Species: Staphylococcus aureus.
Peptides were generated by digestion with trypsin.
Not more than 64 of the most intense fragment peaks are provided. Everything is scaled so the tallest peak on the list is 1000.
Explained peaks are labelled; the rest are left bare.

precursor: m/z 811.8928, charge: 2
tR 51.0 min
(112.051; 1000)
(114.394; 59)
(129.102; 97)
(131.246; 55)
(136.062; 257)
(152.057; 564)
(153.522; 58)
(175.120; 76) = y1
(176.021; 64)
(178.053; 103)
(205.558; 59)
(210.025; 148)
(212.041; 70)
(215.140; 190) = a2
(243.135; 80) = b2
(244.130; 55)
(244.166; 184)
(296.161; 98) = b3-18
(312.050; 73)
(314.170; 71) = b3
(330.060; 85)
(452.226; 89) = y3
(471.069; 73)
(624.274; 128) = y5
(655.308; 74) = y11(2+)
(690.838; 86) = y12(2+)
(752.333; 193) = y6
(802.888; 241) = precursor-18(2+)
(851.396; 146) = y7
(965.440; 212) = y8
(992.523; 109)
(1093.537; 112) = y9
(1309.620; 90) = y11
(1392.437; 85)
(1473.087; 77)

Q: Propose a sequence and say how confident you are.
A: EIATDKNVQGDNYR, probability 99%

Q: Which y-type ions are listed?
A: y1, y3, y5, y6, y7, y8, y9, y11 and y12.

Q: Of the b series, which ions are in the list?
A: b2 and b3.

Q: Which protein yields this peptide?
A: Sex pheromone staph-cAM373 (camS, Q8L313), residues 44 to 57 (other genes whose proteins hold it: 11).